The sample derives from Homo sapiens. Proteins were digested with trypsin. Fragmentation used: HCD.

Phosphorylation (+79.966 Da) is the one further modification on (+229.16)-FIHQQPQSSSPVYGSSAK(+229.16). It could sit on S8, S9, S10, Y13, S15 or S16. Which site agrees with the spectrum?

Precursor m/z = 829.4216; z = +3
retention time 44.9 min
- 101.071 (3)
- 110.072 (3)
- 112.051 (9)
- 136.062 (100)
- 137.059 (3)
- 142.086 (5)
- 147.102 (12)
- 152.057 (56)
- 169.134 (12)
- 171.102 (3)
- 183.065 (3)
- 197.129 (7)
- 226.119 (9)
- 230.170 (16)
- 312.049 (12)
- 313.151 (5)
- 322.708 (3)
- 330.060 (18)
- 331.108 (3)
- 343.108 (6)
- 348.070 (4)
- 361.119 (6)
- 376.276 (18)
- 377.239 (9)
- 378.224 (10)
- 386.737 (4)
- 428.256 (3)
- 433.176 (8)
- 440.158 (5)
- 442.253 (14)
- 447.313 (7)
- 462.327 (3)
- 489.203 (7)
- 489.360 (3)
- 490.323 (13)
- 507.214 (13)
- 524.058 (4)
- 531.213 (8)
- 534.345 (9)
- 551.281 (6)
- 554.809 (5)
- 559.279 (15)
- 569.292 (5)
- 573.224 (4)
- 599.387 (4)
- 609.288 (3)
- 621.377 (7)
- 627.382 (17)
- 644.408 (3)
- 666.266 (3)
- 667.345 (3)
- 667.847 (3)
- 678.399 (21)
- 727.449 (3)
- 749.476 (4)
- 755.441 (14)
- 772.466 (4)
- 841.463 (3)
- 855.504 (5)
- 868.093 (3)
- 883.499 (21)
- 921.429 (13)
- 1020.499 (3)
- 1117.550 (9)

Evidence: y4 at 621.377 and y5 at 678.399. Fits Y13. Does not fit S15. The fragment evidence, y8++ at 559.279, y7 at 1020.499 and y8 at 1117.550, agrees with Y13 but not with S10. The ion evidence from y3 at 534.345, y4 at 621.377 and y5 at 678.399 matches a modified Y13 and not a modification on S16. (+229.16)-FIHQQPQSSSPVY(+79.97)GSSAK(+229.16), modified at Y13.

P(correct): 99%
Labelled peaks: 101.071 is imm. Q; 110.072 is imm. H; 230.170 is cleaved tag; 313.151 is PQS internal; 376.276 is y1; 377.239 is b1; 378.224 is b4++; 440.158 is PVY(+79.97) internal; 442.253 is b5++; 447.313 is y2; 462.327 is a2; 490.323 is b2; 534.345 is y3; 554.809 is b7++; 559.279 is y8++; 599.387 is a3; 621.377 is y4; 627.382 is b3; 678.399 is y5; 727.449 is a4; 755.441 is b4; 855.504 is a5; 883.499 is b5; 921.429 is y6; 1020.499 is y7; 1117.550 is y8